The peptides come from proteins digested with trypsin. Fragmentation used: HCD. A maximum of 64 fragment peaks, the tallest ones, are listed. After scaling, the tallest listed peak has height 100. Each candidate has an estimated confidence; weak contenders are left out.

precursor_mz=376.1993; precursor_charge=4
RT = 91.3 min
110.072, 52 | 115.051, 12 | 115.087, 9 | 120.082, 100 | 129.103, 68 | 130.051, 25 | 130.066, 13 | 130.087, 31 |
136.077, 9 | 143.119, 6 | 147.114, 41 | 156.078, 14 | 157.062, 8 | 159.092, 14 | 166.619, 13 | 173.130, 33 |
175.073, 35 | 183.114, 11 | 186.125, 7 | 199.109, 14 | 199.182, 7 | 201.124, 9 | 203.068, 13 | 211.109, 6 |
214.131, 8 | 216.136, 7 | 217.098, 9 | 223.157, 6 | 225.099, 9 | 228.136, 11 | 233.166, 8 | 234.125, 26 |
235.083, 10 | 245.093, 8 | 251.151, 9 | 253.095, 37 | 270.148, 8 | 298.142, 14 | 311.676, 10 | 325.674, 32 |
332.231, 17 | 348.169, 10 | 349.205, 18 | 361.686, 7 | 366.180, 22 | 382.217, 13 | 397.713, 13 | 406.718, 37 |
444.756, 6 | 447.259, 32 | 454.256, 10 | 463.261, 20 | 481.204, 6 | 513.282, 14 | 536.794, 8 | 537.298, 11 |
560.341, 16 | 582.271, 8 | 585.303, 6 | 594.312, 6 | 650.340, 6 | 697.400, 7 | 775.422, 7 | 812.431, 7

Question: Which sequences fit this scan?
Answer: DSINFLDHIN(deam)GKK - 0.99

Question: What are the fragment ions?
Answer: {"110.07": "Imm-H", "120.08": "Imm-F", "129.10": "y1-H2O", "130.09": "y1-NH3", "147.11": "y1", "166.62": "y3 2+", "173.13": "internal-SI-CO", "175.07": "a2", "183.11": "internal-SI-H2O", "186.13": "internal-GK", "201.12": "internal-SI", "203.07": "b2", "223.16": "internal-HI-CO", "225.10": "internal-DH-CO", "228.14": "internal-IN", "251.15": "internal-HI", "253.10": "internal-DH", "298.14": "b3-H2O", "332.23": "y3", "349.21": "y6 2+", "366.18": "internal-LDH", "397.71": "y7-H2O 2+", "406.72": "y7 2+", "447.26": "y4", "454.26": "y8-H2O 2+", "463.26": "y8 2+", "481.20": "internal-DHIN(deam)", "536.79": "y9 2+", "560.34": "y5", "585.30": "y10-NH3 2+", "697.40": "y6", "812.43": "y7"}

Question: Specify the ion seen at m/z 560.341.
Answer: The ion y5 accounts for m/z 560.341: the last 5 residues (INGKK), charge 1+.

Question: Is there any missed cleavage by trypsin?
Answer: It contains 1, located after K12.